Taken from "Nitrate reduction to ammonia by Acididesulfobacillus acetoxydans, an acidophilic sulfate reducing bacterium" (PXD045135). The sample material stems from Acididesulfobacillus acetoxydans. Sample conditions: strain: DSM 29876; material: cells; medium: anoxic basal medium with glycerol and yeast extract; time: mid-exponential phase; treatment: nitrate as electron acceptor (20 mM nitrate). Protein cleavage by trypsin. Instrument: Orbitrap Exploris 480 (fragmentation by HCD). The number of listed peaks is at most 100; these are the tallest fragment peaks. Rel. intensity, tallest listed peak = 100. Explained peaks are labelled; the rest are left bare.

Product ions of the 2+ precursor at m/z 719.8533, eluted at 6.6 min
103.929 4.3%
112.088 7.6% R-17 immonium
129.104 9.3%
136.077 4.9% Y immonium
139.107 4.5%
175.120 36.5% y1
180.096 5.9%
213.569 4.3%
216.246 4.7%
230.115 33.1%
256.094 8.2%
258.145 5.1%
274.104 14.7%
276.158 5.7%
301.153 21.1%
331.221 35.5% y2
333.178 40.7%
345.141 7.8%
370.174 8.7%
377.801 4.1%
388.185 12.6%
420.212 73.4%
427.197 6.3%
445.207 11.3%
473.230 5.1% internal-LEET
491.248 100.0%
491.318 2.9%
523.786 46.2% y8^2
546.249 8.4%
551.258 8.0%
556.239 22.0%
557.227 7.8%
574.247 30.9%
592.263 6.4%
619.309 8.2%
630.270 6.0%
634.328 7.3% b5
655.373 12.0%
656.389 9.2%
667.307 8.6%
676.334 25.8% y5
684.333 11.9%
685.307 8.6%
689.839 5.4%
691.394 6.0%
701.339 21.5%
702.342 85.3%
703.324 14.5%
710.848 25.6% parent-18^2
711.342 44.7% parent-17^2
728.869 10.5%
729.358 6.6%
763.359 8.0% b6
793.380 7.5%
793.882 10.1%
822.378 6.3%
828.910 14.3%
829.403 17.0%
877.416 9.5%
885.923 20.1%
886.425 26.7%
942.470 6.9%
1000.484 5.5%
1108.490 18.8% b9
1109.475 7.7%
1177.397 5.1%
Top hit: YNDKLEETDRR (very high, 99%)
Molecular formula: C59H95N19O23 | Calculated mass: 1437.6848 Da | Error: +5.0 ppm | Bonds covered: 5 of 10 | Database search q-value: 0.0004 | Source protein: succinate dehydrogenase (DEACI_2530, A0A8S0X5Q6) | Position in protein: 465-475 | Species: Acididesulfobacillus acetoxydans